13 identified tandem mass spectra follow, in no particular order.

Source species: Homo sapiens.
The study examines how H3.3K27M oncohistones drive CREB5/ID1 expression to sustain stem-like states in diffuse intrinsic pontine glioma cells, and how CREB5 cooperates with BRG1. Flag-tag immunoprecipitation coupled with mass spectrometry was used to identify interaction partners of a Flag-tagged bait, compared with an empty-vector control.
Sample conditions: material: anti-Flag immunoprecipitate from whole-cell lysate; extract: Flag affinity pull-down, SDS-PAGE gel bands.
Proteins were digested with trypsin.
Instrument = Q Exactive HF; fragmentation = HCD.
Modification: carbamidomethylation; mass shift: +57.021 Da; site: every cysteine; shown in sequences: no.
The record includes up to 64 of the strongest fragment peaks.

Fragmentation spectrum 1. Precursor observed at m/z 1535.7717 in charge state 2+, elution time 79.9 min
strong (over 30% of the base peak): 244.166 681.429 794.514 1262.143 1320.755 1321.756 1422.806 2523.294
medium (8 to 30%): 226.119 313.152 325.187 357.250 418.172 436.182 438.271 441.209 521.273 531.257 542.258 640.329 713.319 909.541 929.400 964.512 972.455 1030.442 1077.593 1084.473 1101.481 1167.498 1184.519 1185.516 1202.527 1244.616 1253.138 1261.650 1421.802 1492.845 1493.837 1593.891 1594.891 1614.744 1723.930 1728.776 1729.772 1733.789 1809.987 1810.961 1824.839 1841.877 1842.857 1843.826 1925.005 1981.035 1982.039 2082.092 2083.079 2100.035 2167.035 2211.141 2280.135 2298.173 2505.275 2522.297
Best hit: FSNSIPQSQTGNSETATPTNVDLPQVIPK - very high, 99%
Explained intensity: 60%
Bond coverage: 14 of 28
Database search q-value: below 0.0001
Observed mass: 3069.529 Da
Fragment assignments:
| m/z | ion |
|---|---|
| 1321.756 | y12 M+1 |
| 1320.755 | y12 |
| 681.429 | y6 |
| 244.166 | y2 |
| 794.514 | y7 |
| 1422.806 | y13 M+1 |
| 325.187 | PQV internal |
| 438.271 | LPQV internal |
| 1421.802 | y13 |
| 418.172 | b4-H2O |
| 1594.891 | y15 M+1 |
| 1253.138 | y24-NH3 2+ |
| 1982.039 | y19 M+1 |
| 909.541 | y8 |
| 1261.650 | y24 2+ |
| 357.250 | y3 |
| 2280.135 | y22-NH3 |
| 531.257 | b5-H2O |
| 1493.837 | y14 M+1 |
| 1593.891 | y15 |
| 436.182 | b4 |
| 1492.845 | y14 |
| 2522.297 | y24 |
| 441.209 | PQSQ internal |
| 1981.035 | y19 |
| 1809.987 | y17 |
| 2082.092 | y20 |
| 640.329 | PTNVDL internal |
| 542.258 | PQSQT internal |
| 313.152 | PQS internal |
| 1733.789 | b17-NH3 |
| 2505.275 | y24-NH3 |
| 972.455 | b9-NH3 |

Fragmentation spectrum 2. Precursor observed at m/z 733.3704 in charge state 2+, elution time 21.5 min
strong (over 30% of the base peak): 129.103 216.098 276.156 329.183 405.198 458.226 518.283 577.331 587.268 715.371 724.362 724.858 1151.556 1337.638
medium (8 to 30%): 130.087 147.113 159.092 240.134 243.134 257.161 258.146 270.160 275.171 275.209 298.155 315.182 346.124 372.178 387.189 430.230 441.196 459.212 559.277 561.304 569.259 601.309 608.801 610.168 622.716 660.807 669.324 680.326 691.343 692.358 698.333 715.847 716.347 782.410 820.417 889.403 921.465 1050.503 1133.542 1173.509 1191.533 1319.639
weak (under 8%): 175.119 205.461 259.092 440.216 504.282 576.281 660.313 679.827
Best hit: KWTETQDSSQKK - very high, 99%
Explained intensity: 52%
Bond coverage: 9 of 11
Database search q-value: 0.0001
Observed mass: 1464.726 Da
Fragment assignments:
| m/z | ion |
|---|---|
| 129.103 | y1-H2O |
| 1151.556 | y10 |
| 216.098 | SQ internal |
| 724.858 | precursor-NH3 2+ |
| 587.268 | b10-H2O 2+ |
| 724.362 | precursor-H2O 2+ |
| 1337.638 | y11 |
| 577.331 | y5 |
| 921.465 | y8 |
| 298.155 | b2-NH3 |
| 669.324 | y11 2+ |
| 159.092 | immonium W |
| 1050.503 | y9 |
| 147.113 | y1 |
| 1191.533 | b10 |
| 275.209 | y2 |
| 315.182 | b2 |
| 889.403 | b7 |
| 692.358 | y6 |
| 1133.542 | y10-H2O |
| 257.161 | QK internal |
| 660.807 | y11-NH3 2+ |
| 820.417 | y7 |
| 130.087 | y1-NH3 |
| 1173.509 | b10-H2O |
| 576.281 | y10 2+ |
| 660.313 | b11 2+ |

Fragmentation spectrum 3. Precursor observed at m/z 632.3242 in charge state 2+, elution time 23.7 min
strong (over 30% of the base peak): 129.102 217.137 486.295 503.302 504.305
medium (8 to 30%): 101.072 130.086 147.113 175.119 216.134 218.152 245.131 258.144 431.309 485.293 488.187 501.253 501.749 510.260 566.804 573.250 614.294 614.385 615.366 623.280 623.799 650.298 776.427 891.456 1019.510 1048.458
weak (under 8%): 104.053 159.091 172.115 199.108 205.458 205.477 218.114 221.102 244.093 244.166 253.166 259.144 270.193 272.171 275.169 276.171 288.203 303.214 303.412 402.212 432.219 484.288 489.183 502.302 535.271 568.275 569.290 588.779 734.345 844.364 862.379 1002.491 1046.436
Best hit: MLQDTEDKRK - very high, 99%
Explained intensity: 33%
Bond coverage: 7 of 9
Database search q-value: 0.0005
Observed mass: 1262.634 Da
Fragment assignments:
| m/z | ion |
|---|---|
| 129.102 | y1-H2O |
| 217.137 | a2 |
| 147.113 | y1 |
| 1019.510 | y8 |
| 891.456 | y7 |
| 501.749 | y8-NH3 2+ |
| 431.309 | y3 |
| 101.072 | immonium Q |
| 566.804 | y9 2+ |
| 776.427 | y6 |
| 501.253 | y8-H2O 2+ |
| 245.131 | b2 |
| 510.260 | y8 2+ |
| 130.086 | y1-NH3 |
| 104.053 | immonium M |
| 303.214 | y2 |
| 1002.491 | y8-NH3 |

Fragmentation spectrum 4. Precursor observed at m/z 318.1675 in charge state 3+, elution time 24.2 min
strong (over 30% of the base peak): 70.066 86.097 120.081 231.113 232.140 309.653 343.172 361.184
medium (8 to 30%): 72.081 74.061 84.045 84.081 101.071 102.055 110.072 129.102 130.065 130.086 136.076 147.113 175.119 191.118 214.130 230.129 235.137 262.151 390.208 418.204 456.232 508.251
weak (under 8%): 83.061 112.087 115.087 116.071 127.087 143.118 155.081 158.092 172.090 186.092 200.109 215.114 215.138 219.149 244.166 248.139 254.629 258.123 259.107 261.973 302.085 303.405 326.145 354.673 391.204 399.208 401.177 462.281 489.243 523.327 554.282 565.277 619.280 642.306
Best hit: RGPWGHSR - very high, 99%
Explained intensity: 20%
Bond coverage: 6 of 7
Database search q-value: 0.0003
Observed mass: 951.481 Da
Fragment assignments:
| m/z | ion |
|---|---|
| 361.184 | y6-H2O 2+ |
| 70.066 | immonium P |
| 175.119 | y1 |
| 110.072 | immonium H |
| 262.151 | y2 |
| 214.130 | b2 |
| 456.232 | y4 |
| 158.092 | y1-NH3 |
| 112.087 | immonium R-NH3 |
| 200.109 | y3 2+ |
| 399.208 | y3 |
| 554.282 | b5 |
| 642.306 | y5 |

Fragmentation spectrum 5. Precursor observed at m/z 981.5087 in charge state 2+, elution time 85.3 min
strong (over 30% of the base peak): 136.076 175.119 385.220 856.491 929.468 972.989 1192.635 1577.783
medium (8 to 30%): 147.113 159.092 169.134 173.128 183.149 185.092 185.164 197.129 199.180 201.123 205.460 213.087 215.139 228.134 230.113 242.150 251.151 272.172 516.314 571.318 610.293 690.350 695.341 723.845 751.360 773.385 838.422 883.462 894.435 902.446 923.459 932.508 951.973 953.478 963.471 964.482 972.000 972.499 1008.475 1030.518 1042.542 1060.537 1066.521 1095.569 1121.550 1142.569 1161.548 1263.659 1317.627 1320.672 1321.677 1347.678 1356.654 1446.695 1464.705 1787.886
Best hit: RLDLFQEHMFEVLER - very high, 99%
Explained intensity: 33%
Bond coverage: 8 of 14
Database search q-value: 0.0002
Observed mass: 1961.003 Da
Fragment assignments:
| m/z | ion |
|---|---|
| 972.989 | precursor-NH3 2+ |
| 175.119 | y1 |
| 1577.783 | y12 |
| 385.220 | b3 |
| 972.499 | precursor-H2O 2+ |
| 723.845 | b11 2+ |
| 1060.537 | y8 |
| 773.385 | b12 2+ |
| 1787.886 | b14 |
| 1446.695 | b11 |
| 923.459 | y7 |
| 516.314 | y4 |
| 1317.627 | b10 |
| 894.435 | b14 2+ |
| 1464.705 | y11 |

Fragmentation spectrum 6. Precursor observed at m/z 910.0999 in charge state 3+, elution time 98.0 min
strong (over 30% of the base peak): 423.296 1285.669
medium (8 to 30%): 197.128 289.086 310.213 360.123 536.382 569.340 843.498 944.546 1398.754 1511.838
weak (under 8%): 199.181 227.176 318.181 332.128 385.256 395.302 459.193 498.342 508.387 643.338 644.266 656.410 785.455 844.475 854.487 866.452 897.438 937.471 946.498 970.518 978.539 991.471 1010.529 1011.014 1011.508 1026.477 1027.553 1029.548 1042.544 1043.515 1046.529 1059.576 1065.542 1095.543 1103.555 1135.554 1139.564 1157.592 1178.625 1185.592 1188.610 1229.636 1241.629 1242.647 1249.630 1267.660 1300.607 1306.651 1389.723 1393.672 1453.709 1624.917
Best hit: [+42.0106]-MDAVNAFNQELFSLM[+15.9949]DM[+15.9949]KPPISR - high, 90%
Explained intensity: 14%
Bond coverage: 8 of 22
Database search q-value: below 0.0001
Observed mass: 2727.278 Da
Fragment assignments:
| m/z | ion |
|---|---|
| 360.123 | b3 |
| 289.086 | b2 |
| 569.340 | y5 |
| 1306.651 | y11 |
| 459.193 | b4 |
| 1103.555 | y19-CH4SO 2+ |
| 1135.554 | y19 2+ |
| 644.266 | b6 |
| 332.128 | a3 |
| 844.475 | y7 |
| 1453.709 | y12 |
| 1042.544 | y9-CH4SO |
| 1242.647 | y11-CH4SO |
| 1389.723 | y12-CH4SO |

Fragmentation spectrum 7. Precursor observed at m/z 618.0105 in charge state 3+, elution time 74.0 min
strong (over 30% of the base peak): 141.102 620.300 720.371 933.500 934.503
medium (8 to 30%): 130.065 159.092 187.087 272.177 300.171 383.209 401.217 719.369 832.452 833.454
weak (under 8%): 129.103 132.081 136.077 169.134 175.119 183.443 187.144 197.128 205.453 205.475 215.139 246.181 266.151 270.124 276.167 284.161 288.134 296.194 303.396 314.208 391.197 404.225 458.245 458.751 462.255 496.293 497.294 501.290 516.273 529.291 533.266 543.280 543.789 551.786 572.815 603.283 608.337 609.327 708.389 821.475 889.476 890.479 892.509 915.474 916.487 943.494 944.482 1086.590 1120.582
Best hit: KKGTHFNFAIVFTDVK - high, 90%
Explained intensity: 10%
Bond coverage: 8 of 15
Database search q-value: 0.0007
Observed mass: 1851.010 Da
Fragment assignments:
| m/z | ion |
|---|---|
| 719.369 | y12 2+ |
| 129.103 | b2 2+ |
| 821.475 | y7 |
| 516.273 | b9 2+ |
| 708.389 | y6 |
| 572.815 | b10 2+ |
| 609.327 | y5 |
| 892.509 | y8 |
| 246.181 | y2 |
| 462.255 | y4 |

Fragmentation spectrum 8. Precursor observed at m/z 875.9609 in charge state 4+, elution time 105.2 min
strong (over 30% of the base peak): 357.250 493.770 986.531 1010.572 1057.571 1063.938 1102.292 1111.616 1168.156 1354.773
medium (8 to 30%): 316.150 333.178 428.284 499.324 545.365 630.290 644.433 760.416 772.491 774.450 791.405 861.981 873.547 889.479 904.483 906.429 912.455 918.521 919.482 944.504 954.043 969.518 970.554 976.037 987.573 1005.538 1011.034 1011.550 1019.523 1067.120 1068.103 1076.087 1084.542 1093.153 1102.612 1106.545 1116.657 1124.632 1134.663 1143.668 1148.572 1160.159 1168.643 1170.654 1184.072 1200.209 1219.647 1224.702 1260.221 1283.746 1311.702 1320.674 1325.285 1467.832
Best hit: KIEEFLSSFEEKIENLTEEAFNTQVTALIK - high, 90%
Explained intensity: 13%
Bond coverage: 10 of 29
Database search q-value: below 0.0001
Observed mass: 3499.814 Da
Fragment assignments:
| m/z | ion |
|---|---|
| 987.573 | y9 |
| 1019.523 | b17 2+ |
| 873.547 | y8 |
| 1134.663 | y10 |
| 1184.072 | b20 2+ |
| 760.416 | b6 |
| 912.455 | b15 2+ |
| 545.365 | y5 |
| 644.433 | y6 |
| 970.554 | y9-NH3 |
| 772.491 | y7 |
| 1116.657 | y10-H2O |
| 1148.572 | b19 2+ |

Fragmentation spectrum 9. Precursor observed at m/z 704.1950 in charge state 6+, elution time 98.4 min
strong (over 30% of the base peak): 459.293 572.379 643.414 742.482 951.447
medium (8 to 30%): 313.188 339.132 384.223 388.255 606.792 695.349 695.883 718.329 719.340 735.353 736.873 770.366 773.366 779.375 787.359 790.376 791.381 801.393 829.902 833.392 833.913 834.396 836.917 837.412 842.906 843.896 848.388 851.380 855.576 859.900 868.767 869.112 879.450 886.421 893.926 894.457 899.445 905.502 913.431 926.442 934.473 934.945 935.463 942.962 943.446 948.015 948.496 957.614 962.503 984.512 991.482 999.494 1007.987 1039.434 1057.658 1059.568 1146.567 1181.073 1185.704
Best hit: AIQAYGMKPHDIFEANDLFENGNMTQVQTTLVALAGLAK - high, 90%
Explained intensity: 48%
Bond coverage: 18 of 38
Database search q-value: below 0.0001
Observed mass: 4219.126 Da
Fragment assignments:
| m/z | ion |
|---|---|
| 951.447 | b17 2+ |
| 643.414 | y7 |
| 742.482 | y8 |
| 572.379 | y6 |
| 459.293 | y5 |
| 801.393 | b14 2+ |
| 313.188 | b3 |
| 855.576 | y9 |
| 999.494 | b18-NH3 2+ |
| 837.412 | b15 2+ M+1 |
| 388.255 | y4 |
| 384.223 | b4 |
| 1057.658 | y11 |
| 1007.987 | b18 2+ |
| 836.917 | b15 2+ |
| 893.926 | b16 2+ |
| 735.353 | b7 |
| 606.792 | b11 2+ |
| 1185.704 | y12 |
| 736.873 | b13 2+ |
| 718.329 | b7-NH3 |

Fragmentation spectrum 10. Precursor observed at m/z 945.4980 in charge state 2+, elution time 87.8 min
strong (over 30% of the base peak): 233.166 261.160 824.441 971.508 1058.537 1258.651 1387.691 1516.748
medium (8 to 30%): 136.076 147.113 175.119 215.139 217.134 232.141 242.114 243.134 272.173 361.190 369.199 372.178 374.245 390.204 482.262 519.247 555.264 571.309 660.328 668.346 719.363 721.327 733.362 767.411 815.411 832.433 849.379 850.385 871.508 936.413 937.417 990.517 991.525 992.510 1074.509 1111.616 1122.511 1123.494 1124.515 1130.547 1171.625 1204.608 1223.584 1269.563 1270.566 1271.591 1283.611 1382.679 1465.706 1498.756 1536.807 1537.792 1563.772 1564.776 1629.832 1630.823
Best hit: IFLEESLSFGVLGEHGR - very high, 99%
Explained intensity: 55%
Bond coverage: 14 of 16
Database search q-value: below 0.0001
Observed mass: 1888.981 Da
Fragment assignments:
| m/z | ion |
|---|---|
| 1058.537 | y10 |
| 1258.651 | y12 |
| 824.441 | y8 |
| 971.508 | y9 |
| 261.160 | b2 |
| 233.166 | a2 |
| 1387.691 | y13 |
| 1516.748 | y14 |
| 1171.625 | y11 |
| 555.264 | y5 |
| 668.346 | y6 |
| 369.199 | y3 |
| 175.119 | y1 |
| 719.363 | b6 |
| 390.204 | FLE internal |
| 1630.823 | y15 M+1 |
| 1629.832 | y15 |
| 767.411 | y7 |
| 372.178 | LEE internal |
| 232.141 | y2 |
| 374.245 | b3 |
| 243.134 | LE internal |
| 815.411 | y15 2+ |
| 519.247 | FLEE internal |
| 215.139 | LE-CO internal |

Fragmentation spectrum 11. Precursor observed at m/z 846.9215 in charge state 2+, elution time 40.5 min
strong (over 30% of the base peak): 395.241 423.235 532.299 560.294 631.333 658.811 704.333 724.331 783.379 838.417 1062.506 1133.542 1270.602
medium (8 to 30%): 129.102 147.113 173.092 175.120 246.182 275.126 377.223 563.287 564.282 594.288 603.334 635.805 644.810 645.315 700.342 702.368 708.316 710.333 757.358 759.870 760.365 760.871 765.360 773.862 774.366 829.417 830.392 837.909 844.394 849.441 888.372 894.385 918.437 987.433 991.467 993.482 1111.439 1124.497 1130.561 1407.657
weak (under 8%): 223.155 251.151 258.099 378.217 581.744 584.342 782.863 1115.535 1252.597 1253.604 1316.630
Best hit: TALHHAAFSGHGEMVK - very high, 99%
Explained intensity: 81%
Bond coverage: 14 of 15
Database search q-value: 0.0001
Observed mass: 1691.828 Da
Fragment assignments:
| m/z | ion |
|---|---|
| 1133.542 | y11 |
| 1270.602 | y12 |
| 658.811 | b13 2+ |
| 423.235 | b4 |
| 724.331 | b14 2+ |
| 1062.506 | y10 |
| 560.294 | b5 |
| 395.241 | a4 |
| 704.333 | y13 2+ |
| 838.417 | precursor-H2O 2+ M+1 |
| 631.333 | b6 |
| 532.299 | a5 |
| 774.366 | b15 2+ M+1 |
| 563.287 | y5 |
| 635.805 | y12 2+ |
| 991.467 | y9 |
| 773.862 | b15 2+ |
| 837.909 | precursor-H2O 2+ |
| 702.368 | b7 |
| 844.394 | y8 |
| 275.126 | HH internal |
| 757.358 | y7 |
| 760.871 | y14 2+ |
| 129.102 | y1-H2O |
| 377.223 | y3 |
| 849.441 | b8 |
| 173.092 | b2 |
| 700.342 | y6 |
| 1130.561 | b11 |
| 594.288 | b12 2+ |
| 147.113 | y1 |
| 246.182 | y2 |
| 993.482 | b10 |
| 603.334 | a6 |
| 1407.657 | y13 |
| 1316.630 | b13 |
| 1253.604 | y12-H2O M+1 |
| 251.151 | LH internal |
| 1252.597 | y12-H2O |
| 223.155 | LH-CO internal |
| 1115.535 | y11-H2O |

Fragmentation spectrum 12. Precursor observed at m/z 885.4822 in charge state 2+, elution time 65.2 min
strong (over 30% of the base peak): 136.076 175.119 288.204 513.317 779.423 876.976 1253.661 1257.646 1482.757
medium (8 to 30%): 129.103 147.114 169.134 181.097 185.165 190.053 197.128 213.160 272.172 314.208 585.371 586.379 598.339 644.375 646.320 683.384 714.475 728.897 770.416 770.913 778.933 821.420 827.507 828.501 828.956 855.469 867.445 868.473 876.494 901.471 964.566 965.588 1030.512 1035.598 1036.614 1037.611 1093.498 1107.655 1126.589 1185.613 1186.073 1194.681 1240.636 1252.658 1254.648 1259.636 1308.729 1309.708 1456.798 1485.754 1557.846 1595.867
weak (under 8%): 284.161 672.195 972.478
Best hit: KRLDQVEQELNELR - very high, 99%
Explained intensity: 35%
Bond coverage: 7 of 13
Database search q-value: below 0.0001
Observed mass: 1768.950 Da
Fragment assignments:
| m/z | ion |
|---|---|
| 876.976 | precursor-NH3 2+ |
| 513.317 | b4 |
| 175.119 | y1 |
| 288.204 | y2 |
| 1257.646 | y10 |
| 1482.757 | b12 |
| 901.471 | y7 |
| 1485.754 | y12 |
| 1126.589 | b9 |
| 644.375 | y5 |
| 1030.512 | y8 |

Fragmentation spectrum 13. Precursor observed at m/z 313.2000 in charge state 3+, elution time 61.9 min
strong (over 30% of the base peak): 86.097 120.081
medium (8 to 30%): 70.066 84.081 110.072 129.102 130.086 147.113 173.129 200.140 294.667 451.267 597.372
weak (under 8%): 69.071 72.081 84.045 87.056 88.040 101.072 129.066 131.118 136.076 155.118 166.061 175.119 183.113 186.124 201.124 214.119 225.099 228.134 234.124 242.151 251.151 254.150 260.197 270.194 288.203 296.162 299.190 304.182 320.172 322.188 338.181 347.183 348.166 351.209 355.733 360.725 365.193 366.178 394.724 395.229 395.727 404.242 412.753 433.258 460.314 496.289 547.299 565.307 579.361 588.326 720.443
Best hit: LNIHSIIK - very high, 99%
Explained intensity: 62%
Bond coverage: 7 of 7
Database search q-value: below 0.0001
Observed mass: 936.578 Da
Fragment assignments:
| m/z | ion |
|---|---|
| 86.097 | immonium L/I |
| 110.072 | immonium H |
| 200.140 | a2 |
| 129.102 | y1-H2O |
| 147.113 | y1 |
| 84.081 | immonium K-NH3 |
| 451.267 | IHSI internal |
| 130.086 | y1-NH3 |
| 173.129 | SI-CO internal |
| 597.372 | y5 |
| 299.190 | y5 2+ |
| 260.197 | y2 |
| 460.314 | y4 |
| 183.113 | SI-H2O internal |
| 338.181 | IHS internal |
| 251.151 | IH internal |
| 355.733 | y6 2+ |
| 547.299 | b5-H2O |
| 404.242 | y7-NH3 2+ |
| 320.172 | IHS-H2O internal |
| 412.753 | y7 2+ |
| 228.134 | b2 |
| 225.099 | HS internal |
| 201.124 | SI internal |
| 87.056 | immonium N |
| 579.361 | y5-H2O |
| 365.193 | NIH internal |
| 565.307 | b5 |